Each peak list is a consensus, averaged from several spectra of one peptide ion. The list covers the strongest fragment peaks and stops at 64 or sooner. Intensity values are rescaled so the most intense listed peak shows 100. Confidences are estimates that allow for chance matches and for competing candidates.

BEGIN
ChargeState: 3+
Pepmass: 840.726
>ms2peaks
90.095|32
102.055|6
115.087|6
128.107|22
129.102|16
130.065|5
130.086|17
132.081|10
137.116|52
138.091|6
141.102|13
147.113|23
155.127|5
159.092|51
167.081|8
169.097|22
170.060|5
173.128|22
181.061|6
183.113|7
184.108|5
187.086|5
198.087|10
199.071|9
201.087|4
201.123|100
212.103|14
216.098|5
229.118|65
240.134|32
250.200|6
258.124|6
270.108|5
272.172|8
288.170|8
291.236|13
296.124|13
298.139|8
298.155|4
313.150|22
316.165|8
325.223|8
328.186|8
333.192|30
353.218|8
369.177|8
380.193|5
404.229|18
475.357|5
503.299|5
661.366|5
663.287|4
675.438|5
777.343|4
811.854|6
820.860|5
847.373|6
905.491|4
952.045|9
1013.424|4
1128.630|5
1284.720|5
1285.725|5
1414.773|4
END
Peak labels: 147.113 -> y1 +K, 333.192 -> y2 +W, 404.229 -> y3 +A, 503.299 -> y4 +V, 661.366 -> y6 +SA, 201.123 -> b2 +VT, 129.102 -> y1-18, 130.086 -> y1-17, 316.165 -> y2-17, 183.113 -> b2-18, 173.128 -> a2, 313.150 -> TPN internal, 102.055 -> imm E, 159.092 -> imm W
Proposed peptides:
1) VTPNM[Oxidation]STWR[Acetyl]PC[Carbamidomethyl]DQVESAVAWK: 0.80
2) VTPNMSTW[Oxidation]R[Acetyl]PC[Carbamidomethyl]DQVESAVAWK: 0.10
Protein match: Transketolase 1 (tktA, P27302) | Residues: 484-504 | Protein's organism: Escherichia coli

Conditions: Species sampled: Escherichia coli. How were the ions fragmented? By HCD.